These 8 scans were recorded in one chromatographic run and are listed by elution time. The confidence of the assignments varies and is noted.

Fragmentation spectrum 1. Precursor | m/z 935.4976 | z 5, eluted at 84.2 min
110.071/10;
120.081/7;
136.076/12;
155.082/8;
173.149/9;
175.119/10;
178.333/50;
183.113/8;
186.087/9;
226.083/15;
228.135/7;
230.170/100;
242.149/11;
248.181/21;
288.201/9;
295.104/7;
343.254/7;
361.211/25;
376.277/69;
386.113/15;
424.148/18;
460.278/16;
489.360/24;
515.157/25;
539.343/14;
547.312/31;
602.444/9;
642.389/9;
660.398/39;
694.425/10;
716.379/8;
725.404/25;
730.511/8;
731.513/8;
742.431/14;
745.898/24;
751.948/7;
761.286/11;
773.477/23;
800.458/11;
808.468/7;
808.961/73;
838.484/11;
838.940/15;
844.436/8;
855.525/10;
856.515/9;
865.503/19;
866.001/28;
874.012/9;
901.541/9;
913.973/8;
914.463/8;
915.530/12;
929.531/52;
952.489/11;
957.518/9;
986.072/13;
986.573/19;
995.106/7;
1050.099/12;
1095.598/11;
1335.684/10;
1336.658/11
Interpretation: [TMT6plex]-MVSLLQEK[TMT6plex]NDLQLQVQAEQDNLADAEERC[Carbamidomethyl]DQLIK[TMT6plex] selected as M+1, probability 0.85; or [TMT6plex]-MVSLLQEK[TMT6plex]NDLQLQVQAEQ[Deamidated]DNLADAEERC[Carbamidomethyl]DQLIK[TMT6plex], probability 0.05; or [TMT6plex]-MVSLLQEK[TMT6plex]NDLQLQVQ[Deamidated]AEQDNLADAEERC[Carbamidomethyl]DQLIK[TMT6plex], probability 0.05
Matched peaks (top candidate): QV internal = 228.135, tag ion = 230.170, LQ internal = 242.149, b1+ = 361.211, y1+ = 376.277, b2+ = 460.278, y2+ = 489.360, b3+ = 547.312, y3+ = 602.444, b4-H2O+ = 642.389, b4+ = 660.398, b8++ = 694.425, EK[TMT6plex]ND internal = 716.379, y4+ = 730.511, y4+ isotope = 731.513, y10++ = 745.898, b5+ = 773.477, b10++ = 808.961, b11++ = 865.503, b11++ isotope = 866.001, b6+ = 901.541, b12++ = 929.531, y14++ = 952.489, b13++ = 986.072, b13++ isotope = 986.573, b14++ = 1050.099

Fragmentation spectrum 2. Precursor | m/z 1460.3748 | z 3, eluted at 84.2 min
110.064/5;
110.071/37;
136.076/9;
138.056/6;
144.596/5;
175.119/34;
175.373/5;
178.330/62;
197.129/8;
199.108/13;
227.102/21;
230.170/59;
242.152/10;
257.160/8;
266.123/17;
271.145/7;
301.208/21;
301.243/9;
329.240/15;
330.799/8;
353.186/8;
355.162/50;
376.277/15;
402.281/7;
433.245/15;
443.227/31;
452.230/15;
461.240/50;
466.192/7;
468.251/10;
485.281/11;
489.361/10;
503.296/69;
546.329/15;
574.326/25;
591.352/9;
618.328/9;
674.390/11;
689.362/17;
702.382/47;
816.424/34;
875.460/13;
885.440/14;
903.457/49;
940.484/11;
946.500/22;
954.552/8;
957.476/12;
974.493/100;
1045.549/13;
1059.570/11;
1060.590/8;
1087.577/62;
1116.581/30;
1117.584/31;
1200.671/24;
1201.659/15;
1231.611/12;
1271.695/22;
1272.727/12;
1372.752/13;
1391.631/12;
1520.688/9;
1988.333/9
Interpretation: [TMT6plex]-AC[Carbamidomethyl]LQNSAIIATPEQLQAAYEDGFHQC[Carbamidomethyl]DAGWLADQTVR selected as M+2, probability 0.90; or [TMT6plex]-AC[Carbamidomethyl]LQNSAIIATPEQLQAAYEDGFHQ[Deamidated]C[Carbamidomethyl]DAGWLADQTVR selected as M+1, probability 0.05
Matched peaks (top candidate): Imm-H = 110.071, Imm-Y = 136.076, y1+ = 175.119, TP internal = 199.108, PE internal = 227.102, tag ion = 230.170, LQ internal = 242.152, y2-NH3+ = 257.160, HQ internal = 266.123, b1+ = 301.208, PEQ internal = 355.162, a2+ = 433.245, b2-H2O+ = 443.227, b2+ = 461.240, y4-H2O+ = 485.281, y4+ = 503.296, a3+ = 546.329, b3+ = 574.326, y5+ = 618.328, a4+ = 674.390, y6+ = 689.362, b4+ = 702.382, b5+ = 816.424, a6+ = 875.460, b6-H2O+ = 885.440, b6+ = 903.457, a7+ = 946.500, b7-NH3+ = 957.476, b7+ = 974.493, y9+ = 1045.549, b8+ = 1087.577, y10+ = 1116.581, y10+ isotope = 1117.584, b9+ = 1200.671, y11+ = 1231.611, b10+ = 1271.695, b11+ = 1372.752, y12+ = 1391.631

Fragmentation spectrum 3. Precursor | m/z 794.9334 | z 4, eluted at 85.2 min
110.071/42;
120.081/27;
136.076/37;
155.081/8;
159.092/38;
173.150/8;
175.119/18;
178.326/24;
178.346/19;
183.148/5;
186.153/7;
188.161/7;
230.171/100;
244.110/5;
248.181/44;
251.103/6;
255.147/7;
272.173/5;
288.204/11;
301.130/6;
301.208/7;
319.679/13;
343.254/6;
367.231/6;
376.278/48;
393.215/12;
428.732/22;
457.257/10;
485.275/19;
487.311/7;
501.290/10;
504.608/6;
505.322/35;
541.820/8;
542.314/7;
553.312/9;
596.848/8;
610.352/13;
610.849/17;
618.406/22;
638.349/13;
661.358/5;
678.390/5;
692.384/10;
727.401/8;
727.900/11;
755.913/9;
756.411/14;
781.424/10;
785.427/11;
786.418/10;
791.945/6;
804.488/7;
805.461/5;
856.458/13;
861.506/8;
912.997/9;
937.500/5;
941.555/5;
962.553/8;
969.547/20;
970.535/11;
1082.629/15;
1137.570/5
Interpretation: [TMT6plex]-AEAHFALIHYAGVVDYNITGWLEK[TMT6plex] selected as M+1, probability 0.98
Matched peaks: Imm-H = 110.071, Imm-F = 120.081, Imm-Y = 136.076, Imm-W = 159.092, tag ion = 230.171, GW internal = 244.110, HY internal = 301.130, b1+ = 301.208, b4++ = 319.679, y1+ = 376.278, b5++ = 393.215, b6++ = 428.732, b7++ = 485.275, y2-H2O+ = 487.311, b3+ = 501.290, y2+ = 505.322, b8++ = 541.820, b9++ = 610.352, b9++ isotope = 610.849, y3+ = 618.406, b4+ = 638.349, b11++ = 727.401, b11++ isotope = 727.900, b12++ = 755.913, b12++ isotope = 756.411, b5+ = 785.427, y4+ = 804.488, b6+ = 856.458, y5+ = 861.506, y6+ = 962.553, b7+ = 969.547, b8+ = 1082.629

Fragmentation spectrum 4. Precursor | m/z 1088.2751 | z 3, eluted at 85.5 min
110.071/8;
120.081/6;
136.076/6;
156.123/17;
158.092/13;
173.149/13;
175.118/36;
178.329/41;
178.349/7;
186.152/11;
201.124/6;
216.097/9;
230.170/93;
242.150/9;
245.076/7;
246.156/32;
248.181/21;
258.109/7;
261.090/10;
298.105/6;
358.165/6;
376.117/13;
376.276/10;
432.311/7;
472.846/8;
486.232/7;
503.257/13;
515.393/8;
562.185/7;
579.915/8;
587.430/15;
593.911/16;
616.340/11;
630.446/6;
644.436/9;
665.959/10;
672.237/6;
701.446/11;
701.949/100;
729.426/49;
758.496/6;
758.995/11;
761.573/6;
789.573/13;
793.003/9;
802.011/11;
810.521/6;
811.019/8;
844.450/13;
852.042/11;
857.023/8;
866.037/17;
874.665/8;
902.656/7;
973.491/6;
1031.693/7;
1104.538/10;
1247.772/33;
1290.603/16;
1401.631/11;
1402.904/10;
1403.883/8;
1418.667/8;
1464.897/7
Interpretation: [TMT6plex]-K[TMT6plex]K[TMT6plex]LETDISQIQGEMEDIIQEAR selected as M+1, probability 0.99
Matched peaks: y1-NH3+ = 158.092, y1+ = 175.118, IS internal = 201.124, SQ internal = 216.097, tag ion = 230.170, QI internal = 242.150, ED internal = 245.076, y2+ = 246.156, QE internal = 258.109, EM internal = 261.090, MED internal = 376.117, b2++ = 472.846, y4-NH3+ = 486.232, y4+ = 503.257, b1+ = 587.430, b4++ = 593.911, y5+ = 616.340, b5++ = 644.436, K[TMT6plex]LET internal = 701.446, b6++ = 701.949, y6+ = 729.426, b7++ = 758.496, b7++ isotope = 758.995, b8-H2O++ = 793.003, b8++ = 802.011, y7+ = 844.450, b9-H2O++ = 857.023, b9++ = 866.037, y8+ = 973.491, y9+ = 1104.538, y11+ = 1290.603, y12-NH3+ = 1401.631, b6+ = 1402.904, y12+ = 1418.667

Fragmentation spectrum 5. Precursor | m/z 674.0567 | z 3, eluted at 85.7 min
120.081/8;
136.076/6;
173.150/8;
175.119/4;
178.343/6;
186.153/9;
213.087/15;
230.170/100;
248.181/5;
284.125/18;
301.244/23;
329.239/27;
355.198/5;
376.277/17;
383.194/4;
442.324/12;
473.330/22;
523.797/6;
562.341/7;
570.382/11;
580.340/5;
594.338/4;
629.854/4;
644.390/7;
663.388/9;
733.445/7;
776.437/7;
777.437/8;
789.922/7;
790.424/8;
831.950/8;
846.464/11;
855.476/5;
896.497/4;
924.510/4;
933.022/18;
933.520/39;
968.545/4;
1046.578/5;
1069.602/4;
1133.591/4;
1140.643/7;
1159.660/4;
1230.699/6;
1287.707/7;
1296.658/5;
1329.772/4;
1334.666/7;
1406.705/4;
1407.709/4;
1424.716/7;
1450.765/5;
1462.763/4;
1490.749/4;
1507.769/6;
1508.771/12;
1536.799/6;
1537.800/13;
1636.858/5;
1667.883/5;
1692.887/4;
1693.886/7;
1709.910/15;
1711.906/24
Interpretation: unknown

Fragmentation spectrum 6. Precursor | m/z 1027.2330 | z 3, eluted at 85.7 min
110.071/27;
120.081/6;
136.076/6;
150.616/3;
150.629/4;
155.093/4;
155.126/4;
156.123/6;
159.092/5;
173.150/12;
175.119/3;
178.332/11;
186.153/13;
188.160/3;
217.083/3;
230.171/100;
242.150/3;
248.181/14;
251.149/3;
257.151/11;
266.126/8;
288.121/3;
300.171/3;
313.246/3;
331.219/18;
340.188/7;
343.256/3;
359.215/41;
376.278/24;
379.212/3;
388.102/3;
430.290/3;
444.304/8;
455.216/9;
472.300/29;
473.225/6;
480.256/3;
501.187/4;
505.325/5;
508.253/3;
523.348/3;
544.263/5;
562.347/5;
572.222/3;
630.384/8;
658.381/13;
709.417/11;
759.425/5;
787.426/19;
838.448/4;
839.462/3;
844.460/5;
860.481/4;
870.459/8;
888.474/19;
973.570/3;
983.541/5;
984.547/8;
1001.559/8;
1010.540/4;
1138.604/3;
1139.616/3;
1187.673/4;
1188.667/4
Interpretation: [TMT6plex]-ELWETLHQLEIDK[TMT6plex]FEFGEK[TMT6plex] selected as M+1, probability 0.98
Matched peaks: Imm-H = 110.071, Imm-F = 120.081, Imm-W = 159.092, tag ion = 230.171, QL internal = 242.150, HQ internal = 266.126, LW internal = 300.171, a1+ = 331.219, b1+ = 359.215, y1+ = 376.278, LHQ internal = 379.212, a2+ = 444.304, b2+ = 472.300, y2+ = 505.325, HQLE internal = 508.253, y3+ = 562.347, a3+ = 630.384, b3+ = 658.381, y4+ = 709.417, a4+ = 759.425, b4+ = 787.426, y5+ = 838.448, a5+ = 860.481, b5-H2O+ = 870.459, b5+ = 888.474, b6-H2O+ = 983.541, b6-H2O+ isotope = 984.547, b6+ = 1001.559, b7+ = 1138.604, b7+ isotope = 1139.616

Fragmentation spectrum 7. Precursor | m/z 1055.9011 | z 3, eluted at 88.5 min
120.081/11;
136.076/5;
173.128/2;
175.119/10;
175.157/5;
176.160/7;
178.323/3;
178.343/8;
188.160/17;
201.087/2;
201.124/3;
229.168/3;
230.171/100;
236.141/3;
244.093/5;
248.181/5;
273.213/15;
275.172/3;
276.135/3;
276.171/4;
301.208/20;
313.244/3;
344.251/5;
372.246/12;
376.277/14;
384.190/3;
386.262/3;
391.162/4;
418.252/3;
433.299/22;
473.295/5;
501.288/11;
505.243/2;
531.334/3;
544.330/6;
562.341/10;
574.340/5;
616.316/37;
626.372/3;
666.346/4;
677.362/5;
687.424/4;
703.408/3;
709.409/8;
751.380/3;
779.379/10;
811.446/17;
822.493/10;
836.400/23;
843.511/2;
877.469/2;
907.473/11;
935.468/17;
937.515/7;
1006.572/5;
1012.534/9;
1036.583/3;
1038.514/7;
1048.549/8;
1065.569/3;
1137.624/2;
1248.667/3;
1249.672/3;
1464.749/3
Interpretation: [TMT6plex]-AAEDYGVIK[TMT6plex]TDMFQTVDLFEGK[TMT6plex] selected as M+1, probability 0.99
Matched peaks: Imm-F = 120.081, Imm-Y = 136.076, TV-CO internal = 173.128, AE internal = 201.087, TV internal = 201.124, tag ion = 230.171, a1+ = 273.213, FQ internal = 276.135, b1+ = 301.208, a2+ = 344.251, b2+ = 372.246, y1+ = 376.277, y2+ = 433.299, a3+ = 473.295, b3+ = 501.288, y3-H2O+ = 544.330, y3+ = 562.341, K[TMT6plex]TD internal = 574.340, b4+ = 616.316, IK[TMT6plex]TD internal = 687.424, b9++ = 703.408, y4+ = 709.409, a5+ = 751.380, b5+ = 779.379, b11++ = 811.446, y5+ = 822.493, b6+ = 836.400, a7+ = 907.473, b7+ = 935.468, y6+ = 937.515, y7+ = 1036.583, b8+ = 1048.549, y9-NH3+ = 1248.667, y9-NH3+ isotope = 1249.672

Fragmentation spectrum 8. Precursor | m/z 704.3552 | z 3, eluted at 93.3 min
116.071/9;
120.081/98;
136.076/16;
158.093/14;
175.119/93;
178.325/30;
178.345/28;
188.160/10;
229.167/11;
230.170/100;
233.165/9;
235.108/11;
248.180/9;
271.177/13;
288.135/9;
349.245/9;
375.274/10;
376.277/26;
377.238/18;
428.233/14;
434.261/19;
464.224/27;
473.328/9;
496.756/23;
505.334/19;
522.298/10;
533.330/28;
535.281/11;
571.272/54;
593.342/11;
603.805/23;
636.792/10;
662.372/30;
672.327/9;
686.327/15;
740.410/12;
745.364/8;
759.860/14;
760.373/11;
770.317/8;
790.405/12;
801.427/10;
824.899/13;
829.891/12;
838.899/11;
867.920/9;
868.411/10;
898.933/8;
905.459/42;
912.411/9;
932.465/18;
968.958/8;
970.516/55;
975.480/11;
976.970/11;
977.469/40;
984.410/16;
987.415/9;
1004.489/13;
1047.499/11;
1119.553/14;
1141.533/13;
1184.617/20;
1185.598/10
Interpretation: [TMT6plex]-FGVEQDVDMVFASFIR plus a sodium ion in place of a proton (+21.982 Da), site not determined, probability 0.90
Matched peaks: Imm-F = 120.081, y1-NH3+ = 158.093, y1+ = 175.119, tag ion = 230.170, y2-NH3+ = 271.177, a1+ = 349.245, b1+ = 377.238, b2+ = 434.261, a3+ = 505.334, y4+ = 522.298, b3+ = 533.330, y5+ = 593.342, b4+ = 662.372, y6+ = 740.410, y15++ = 867.920, y8+ = 970.516, b8+ = 1141.533, y10+ = 1184.617

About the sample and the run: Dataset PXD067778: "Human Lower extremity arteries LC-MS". The origin of the sample is Homo sapiens. Proteolysis was carried out with trypsin. Fragmentation: HCD; instrument: TripleTOF 5600.